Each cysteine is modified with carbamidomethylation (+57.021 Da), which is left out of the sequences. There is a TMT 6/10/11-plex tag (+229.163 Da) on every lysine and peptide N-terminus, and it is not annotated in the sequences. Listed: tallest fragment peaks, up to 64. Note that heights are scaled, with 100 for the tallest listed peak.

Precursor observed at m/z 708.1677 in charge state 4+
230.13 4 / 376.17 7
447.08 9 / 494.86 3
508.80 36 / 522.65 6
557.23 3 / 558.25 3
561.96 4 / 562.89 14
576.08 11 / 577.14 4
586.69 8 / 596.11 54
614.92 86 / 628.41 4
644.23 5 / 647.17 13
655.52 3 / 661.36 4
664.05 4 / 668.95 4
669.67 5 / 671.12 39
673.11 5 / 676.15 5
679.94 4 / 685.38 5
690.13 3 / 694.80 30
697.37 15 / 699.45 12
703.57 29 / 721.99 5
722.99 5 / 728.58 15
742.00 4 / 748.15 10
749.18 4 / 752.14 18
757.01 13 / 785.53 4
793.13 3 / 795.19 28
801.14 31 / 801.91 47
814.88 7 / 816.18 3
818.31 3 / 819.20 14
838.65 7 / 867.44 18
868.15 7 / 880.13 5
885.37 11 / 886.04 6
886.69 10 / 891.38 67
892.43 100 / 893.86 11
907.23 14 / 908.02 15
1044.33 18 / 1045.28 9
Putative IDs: {"SASSPKPDTKVPQATAEAK": "confident, 99%"}
Modified residues: only the fixed ones; Chemical formula: C113[13C]16H217N27[15N]4O38; Monoisotopic mass: 2828.6419 Da; Bonds covered: 9 of 18; Protein match: Cell cycle exit and neuronal differentiation protein 1 (Cend1, Q9JKC6); Position in protein: 7-25; Species: Mus musculus; Observed mass: 2828.642 Da; Order taken from the database: S1-K6, P7-D8, T9-V11, P12-Q13
Fragment assignments: y1 376.17; y2 447.08; y3 576.08; y4 647.17; y5 748.15; y6 819.20; y8 1044.33; y8²⁺ 522.65; y11²⁺ 801.91; y13²⁺ 908.02; b6²⁺ 508.80; b8²⁺ 614.92; b11²⁺ 893.86; b11³⁺ 596.11; b13³⁺ 671.12; b14³⁺ 694.80; b15³⁺ 728.58; b16³⁺ 752.14; b17³⁺ 795.19; prec-H2O⁴⁺ 703.57; y3 M+1 577.14; y5 M+1 749.18; y8 M+1 1045.28

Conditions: Species sampled: Mus musculus. Enzyme: trypsin. Frag. method: CID. Fragments were measured at unit resolution, so match them within 0.5 m/z.